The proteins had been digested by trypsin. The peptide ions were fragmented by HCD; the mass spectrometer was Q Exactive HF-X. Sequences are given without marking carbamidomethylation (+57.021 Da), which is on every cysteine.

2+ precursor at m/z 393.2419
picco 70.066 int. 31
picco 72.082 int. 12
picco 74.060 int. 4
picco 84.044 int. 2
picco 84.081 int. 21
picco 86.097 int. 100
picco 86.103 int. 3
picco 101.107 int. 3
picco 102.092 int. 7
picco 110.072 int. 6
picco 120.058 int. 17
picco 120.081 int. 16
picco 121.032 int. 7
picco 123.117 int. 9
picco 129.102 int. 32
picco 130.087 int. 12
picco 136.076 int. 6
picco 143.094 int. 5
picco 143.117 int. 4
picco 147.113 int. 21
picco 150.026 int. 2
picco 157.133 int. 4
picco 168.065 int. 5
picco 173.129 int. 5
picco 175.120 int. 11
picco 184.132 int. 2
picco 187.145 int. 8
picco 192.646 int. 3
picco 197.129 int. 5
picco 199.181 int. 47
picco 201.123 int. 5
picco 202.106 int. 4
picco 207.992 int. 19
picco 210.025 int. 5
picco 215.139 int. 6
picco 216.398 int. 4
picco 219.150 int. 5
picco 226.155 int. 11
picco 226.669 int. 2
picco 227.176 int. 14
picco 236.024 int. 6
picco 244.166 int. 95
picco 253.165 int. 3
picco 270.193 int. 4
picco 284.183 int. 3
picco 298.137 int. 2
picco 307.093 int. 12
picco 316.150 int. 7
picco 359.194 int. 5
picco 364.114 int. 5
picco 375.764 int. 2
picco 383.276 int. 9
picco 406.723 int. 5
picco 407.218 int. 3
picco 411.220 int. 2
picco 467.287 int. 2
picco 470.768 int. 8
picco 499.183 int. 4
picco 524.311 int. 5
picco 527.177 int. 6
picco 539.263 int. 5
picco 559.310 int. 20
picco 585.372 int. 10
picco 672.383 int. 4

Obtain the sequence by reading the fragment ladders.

With a charge of 2+, the precursor at m/z 393.2419 amounts to 784.469 Da as a neutral molecule.

Start at 19.018 (water plus a proton) and follow the y series from the C-terminus:
y1 147.113: +128.095 = K
y2 244.166: +97.053 = P
y3 359.194: +115.028 = D
y5 559.310: +200.116 = a gap (could be L/I + S, or T + V, in either order)
Spacing between the final y ion and MH+: 226.17 = tentatively L/I + L/I

That gives [gap 226.17][gap 200.116]DPK; these steps do not settle the rest.

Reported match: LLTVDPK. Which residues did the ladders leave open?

LL accounts for the 226.17 gap (calc. 226.168).
TV accounts for the 200.116 gap (calc. 200.116).
Total: 784.469 Da calculated, 784.469 Da from the precursor.

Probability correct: 99%
Marked peaks: 147.113 (y1), 244.166 (y2), 359.194 (y3), 559.310 (y5), 227.176 (b2), 129.102 (y1-H2O), 130.087 (y1-NH3), 226.155 (y2-H2O), 524.311 (b5-H2O), 199.181 (a2), 173.129 (internal TV-CO), 187.145 (internal LT-CO), 197.129 (internal LT-H2O), 201.123 (internal TV), 215.139 (internal LT), 316.150 (internal TVD), 70.066 (imm P), 72.082 (imm V), 74.060 (imm T), 84.081 (imm K-NH3), 86.097 (imm L/I), 101.107 (imm K)